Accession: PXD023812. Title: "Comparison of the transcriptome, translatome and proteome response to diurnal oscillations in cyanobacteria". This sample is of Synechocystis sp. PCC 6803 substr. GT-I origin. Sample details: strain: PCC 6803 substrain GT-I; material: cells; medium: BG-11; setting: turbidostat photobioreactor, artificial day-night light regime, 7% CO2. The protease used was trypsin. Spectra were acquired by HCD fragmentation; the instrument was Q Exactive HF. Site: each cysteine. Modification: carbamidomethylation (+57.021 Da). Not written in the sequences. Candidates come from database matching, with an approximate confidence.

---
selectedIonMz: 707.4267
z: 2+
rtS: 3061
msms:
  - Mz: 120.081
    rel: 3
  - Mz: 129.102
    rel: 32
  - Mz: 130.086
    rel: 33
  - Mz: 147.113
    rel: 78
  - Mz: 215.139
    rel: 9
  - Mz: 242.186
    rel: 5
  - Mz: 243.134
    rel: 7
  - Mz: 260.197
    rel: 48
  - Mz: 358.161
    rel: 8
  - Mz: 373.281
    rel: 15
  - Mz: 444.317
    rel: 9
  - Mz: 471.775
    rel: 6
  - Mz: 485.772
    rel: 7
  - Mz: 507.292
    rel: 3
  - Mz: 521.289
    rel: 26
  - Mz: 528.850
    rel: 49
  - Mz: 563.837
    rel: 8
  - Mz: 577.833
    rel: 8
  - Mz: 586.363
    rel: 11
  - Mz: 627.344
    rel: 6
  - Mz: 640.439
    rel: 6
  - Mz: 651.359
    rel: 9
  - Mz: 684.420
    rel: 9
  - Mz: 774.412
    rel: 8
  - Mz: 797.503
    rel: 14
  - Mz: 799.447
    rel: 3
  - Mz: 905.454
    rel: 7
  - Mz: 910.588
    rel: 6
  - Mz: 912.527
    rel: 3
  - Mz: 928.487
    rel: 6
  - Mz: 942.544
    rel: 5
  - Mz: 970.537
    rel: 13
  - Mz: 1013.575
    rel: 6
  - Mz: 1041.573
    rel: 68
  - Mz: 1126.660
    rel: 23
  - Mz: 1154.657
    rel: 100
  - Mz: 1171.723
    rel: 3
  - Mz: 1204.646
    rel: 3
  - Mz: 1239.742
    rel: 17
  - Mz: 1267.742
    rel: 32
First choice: LEDIRFPVALIK - 99%
Modifications: none
Formula: C67H112N16O17
Monoisotopic mass: 1412.8391 Da
Explained intensity: 89%
Bonds covered: 8 of 11
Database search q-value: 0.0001
Organism: Synechocystis sp.
Measured neutral mass: 1412.839 Da
Order not shown by the fragments: L1-E2, I4-R5, P7-V8
Peak assignments: b10 at 1154.657 | y1 at 147.113 | b9 at 1041.573 | y9 2+ at 528.850 | y2 at 260.197 | y1-NH3 at 130.086 | b11 at 1267.742 | y1-H2O at 129.102 | b9 2+ at 521.289 | a10 at 1126.660 | a11 at 1239.742 | y3 at 373.281 | b8 at 970.537 | y10 2+ at 586.363 | a2 at 215.139 | y4 at 444.317 | b6 at 774.412 | b10 2+ at 577.833 | b3 at 358.161 | b2 at 243.134 | b8 2+ at 485.772 | y6 at 640.439 | b5 at 627.344 | a9 at 1013.575 | y2-H2O at 242.186 | a8 at 942.544 | imm. F at 120.081 | y10 at 1171.723